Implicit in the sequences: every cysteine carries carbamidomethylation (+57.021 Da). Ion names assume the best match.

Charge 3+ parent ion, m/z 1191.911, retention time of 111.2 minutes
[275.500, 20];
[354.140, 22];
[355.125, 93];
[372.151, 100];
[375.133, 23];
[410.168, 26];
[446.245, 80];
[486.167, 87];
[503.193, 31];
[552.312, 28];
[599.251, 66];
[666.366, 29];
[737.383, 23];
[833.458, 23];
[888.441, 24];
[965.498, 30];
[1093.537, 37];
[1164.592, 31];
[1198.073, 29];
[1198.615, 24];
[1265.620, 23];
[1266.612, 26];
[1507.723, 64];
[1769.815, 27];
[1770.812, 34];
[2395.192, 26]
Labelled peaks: b3-H2O = 354.140 | b3-NH3 = 355.125 | b3 = 372.151 | internal NEM = 375.133 | b4-NH3 = 486.167 | b4 = 503.193 | y4 = 552.312 | b5-NH3 = 599.251 | y5 = 666.366 | y6 = 737.383 | y7-NH3 = 833.458 | y8 = 965.498 | y9 = 1093.537 | y10 = 1164.592 | y22++ = 1198.073 | y11 = 1265.620 | y11 iso1 = 1266.612 | y13 = 1507.723 | y15 = 1769.815 | y15 iso1 = 1770.812 | y22 = 2395.192
Match: QNEMILEAYSPLGTGSIFDNQTAQDLANKYNK (prob. 90%)
Modifications: none; Molecular formula: C155H241N41O54S; Matched intensity: 83%; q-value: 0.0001; Source protein: Aldo/keto reductase (IGS65_003940, A0AAX1K4Q6); Residues: 186-217; Taxon: Streptococcus mutans; Precursor neutral mass: 3572.711 Da; Residues whose order the peaks leave open: Q1-E3, I5-S10, P11-I17, F18-D19, N20-Q21, D25-L26, K29-K32

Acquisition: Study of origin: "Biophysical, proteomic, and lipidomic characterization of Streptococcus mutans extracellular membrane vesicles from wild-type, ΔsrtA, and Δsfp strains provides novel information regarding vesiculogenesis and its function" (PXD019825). Sample from Streptococcus mutans serotype C. Sample conditions: material: cytoplasmic membrane; medium: Terleckyj defined medium; genotype: sfp deletion. Proteolysis was carried out with trypsin. Instrument for these spectra: Q Exactive HF.